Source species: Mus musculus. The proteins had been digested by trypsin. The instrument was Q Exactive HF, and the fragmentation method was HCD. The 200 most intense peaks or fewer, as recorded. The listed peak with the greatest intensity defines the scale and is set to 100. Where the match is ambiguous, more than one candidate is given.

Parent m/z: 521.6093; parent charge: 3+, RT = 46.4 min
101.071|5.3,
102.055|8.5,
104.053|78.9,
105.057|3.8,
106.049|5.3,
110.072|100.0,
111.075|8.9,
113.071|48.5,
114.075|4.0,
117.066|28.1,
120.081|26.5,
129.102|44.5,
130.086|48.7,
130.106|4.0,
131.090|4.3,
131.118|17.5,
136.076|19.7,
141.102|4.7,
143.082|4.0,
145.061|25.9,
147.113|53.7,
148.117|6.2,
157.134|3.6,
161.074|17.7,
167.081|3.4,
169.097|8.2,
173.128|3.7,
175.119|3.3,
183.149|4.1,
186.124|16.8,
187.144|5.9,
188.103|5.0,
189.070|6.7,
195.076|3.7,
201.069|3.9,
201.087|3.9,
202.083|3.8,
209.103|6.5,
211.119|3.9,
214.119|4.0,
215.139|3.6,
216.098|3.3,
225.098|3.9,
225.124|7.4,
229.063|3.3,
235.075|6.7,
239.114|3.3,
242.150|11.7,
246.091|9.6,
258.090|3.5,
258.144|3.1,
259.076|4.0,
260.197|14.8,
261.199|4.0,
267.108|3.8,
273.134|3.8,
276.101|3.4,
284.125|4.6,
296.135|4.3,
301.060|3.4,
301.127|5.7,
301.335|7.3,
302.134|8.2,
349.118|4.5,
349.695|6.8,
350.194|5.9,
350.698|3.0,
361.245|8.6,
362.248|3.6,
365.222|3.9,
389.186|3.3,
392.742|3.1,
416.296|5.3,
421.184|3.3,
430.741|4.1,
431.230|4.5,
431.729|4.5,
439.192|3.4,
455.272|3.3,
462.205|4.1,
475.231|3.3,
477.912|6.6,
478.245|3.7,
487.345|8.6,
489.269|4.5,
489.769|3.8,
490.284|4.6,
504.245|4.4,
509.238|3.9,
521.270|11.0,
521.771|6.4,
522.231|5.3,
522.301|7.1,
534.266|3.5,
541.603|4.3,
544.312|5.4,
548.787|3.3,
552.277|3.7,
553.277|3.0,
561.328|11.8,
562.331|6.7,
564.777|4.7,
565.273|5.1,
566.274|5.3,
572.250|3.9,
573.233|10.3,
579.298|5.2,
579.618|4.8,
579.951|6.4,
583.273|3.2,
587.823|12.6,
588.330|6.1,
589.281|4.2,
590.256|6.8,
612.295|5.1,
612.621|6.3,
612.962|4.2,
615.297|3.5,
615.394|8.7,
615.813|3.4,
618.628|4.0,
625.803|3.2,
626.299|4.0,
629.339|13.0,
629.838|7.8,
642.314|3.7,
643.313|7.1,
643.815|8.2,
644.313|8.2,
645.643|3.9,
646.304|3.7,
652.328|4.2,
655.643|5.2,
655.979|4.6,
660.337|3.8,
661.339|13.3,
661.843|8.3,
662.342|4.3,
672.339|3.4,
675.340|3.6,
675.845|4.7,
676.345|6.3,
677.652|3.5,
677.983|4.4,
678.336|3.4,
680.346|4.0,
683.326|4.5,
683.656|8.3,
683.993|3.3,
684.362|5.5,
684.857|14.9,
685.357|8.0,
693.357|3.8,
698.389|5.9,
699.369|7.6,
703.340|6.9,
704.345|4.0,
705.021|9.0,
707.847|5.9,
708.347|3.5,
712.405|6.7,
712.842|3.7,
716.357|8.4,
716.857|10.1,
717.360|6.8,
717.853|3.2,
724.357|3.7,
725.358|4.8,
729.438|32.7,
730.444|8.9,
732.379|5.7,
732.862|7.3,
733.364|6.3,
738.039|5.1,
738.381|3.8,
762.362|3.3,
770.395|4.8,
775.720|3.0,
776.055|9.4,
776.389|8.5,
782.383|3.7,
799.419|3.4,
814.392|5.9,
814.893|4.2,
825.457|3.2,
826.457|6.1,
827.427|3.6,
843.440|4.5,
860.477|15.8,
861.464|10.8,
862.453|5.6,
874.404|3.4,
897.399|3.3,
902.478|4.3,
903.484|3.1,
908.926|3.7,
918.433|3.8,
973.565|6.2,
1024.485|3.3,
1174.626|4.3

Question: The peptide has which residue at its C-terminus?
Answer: Lysine, i.e. K.

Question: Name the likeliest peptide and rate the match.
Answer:
- IQM(ox)SNLMNQARLK (confidence 99%)

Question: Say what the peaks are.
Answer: 147.113 is y1 +K | 260.197 is y2 +L | 416.296 is y3 +R | 615.394 is y5 +QA | 729.438 is y6 +N | 365.222 is y6^2 | 860.477 is y7 +M | 430.741 is y7^2 | 973.565 is y8 +L | 544.312 is y9^2 +N | 1174.626 is y10 +S | 587.823 is y10^2 | 661.339 is y11^2 +M(ox) | 725.358 is y12^2 +Q | 242.150 is b2 +IQ | 389.186 is b3 +M(ox) | 590.256 is b5 +SN | 703.340 is b6 +L | 652.328 is b11^2 | 129.102 is y1-18 | 130.086 is y1-17 | 712.405 is y6-17 | 843.440 is y7-17 | 579.298 is y10-17^2 | 629.339 is y11-64^2 | 716.357 is y12-18^2 | 716.857 is y12-17^2 | 225.124 is b2-17 | 572.250 is b5-18 | 573.233 is b5-17 | 643.313 is b11-18^2 | 643.815 is b11-17^2 | 349.118 is int(M(ox)SN) | 462.205 is int(M(ox)SNL) | 101.071 is Imm-Q | 104.053 is Imm-M | 105.057 is Imm-M 13C | 130.106 is y1-18 13C | 131.090 is y1-17 13C | 148.117 is y1 13C | 261.199 is y2 13C | 588.330 is y10^2 13C | 629.838 is y11-64^2 13C | 644.313 is b11-17^2 13C | 661.843 is y11^2 13C | 662.342 is y11^2 13C2 | 704.345 is b6 13C | 717.360 is y12-17^2 13C | 730.444 is y6 13C

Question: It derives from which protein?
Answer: V-type proton ATPase subunit E 1 (Atp6v1e1, P50518), residues 70 to 82.

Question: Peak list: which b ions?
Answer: b2, b3, b5, b6 and b11.

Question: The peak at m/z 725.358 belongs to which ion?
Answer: At m/z 725.358 the ion is y12^2, which denotes the last 12 residues (QMSNLMNQARLK), charge 2+.

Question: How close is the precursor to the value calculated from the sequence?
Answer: Theoretical m/z 521.6096; mass error -0.5 ppm.